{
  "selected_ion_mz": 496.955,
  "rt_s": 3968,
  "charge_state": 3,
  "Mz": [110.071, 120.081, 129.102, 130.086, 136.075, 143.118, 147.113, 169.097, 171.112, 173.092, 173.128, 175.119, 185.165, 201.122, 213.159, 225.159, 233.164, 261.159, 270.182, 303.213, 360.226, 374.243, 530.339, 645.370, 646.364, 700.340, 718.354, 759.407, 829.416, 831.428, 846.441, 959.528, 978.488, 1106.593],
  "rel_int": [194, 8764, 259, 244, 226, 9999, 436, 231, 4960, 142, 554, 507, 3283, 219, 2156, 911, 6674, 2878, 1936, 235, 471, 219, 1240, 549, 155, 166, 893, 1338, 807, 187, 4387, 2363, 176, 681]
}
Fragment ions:
147.113  y(1) +K
303.213  y(2) +R
645.370  y(5) +DNL
759.407  y(6) +N
846.441  y(7) +S
1106.593  y(9) +FL
171.112  b(2) +GL
270.182  b(3) +V
530.339  b(5) +LF
959.528  b(9)
129.102  y(1)-18
130.086  y(1)-17
829.416  y(7)-17
143.118  a(2)
173.128  LS-28 internal
185.165  LV-28 internal
201.122  LS internal
213.159  LV internal
233.164  LF-28 internal
261.159  LF internal
360.226  VLF internal
374.243  LFL internal
120.081  immonium F
Best candidate: GLVLFLSNDNLRK (75%); GLVLFISNDNLRK (25%)
I/L variants: identical fragment masses.
Precursor neutral mass: 1487.843 Da

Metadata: The origin of the sample is Microbacterium sp. Sample conditions: strain: HG3. The proteins were cleaved with trypsin. Spectra were acquired on Q Exactive HF.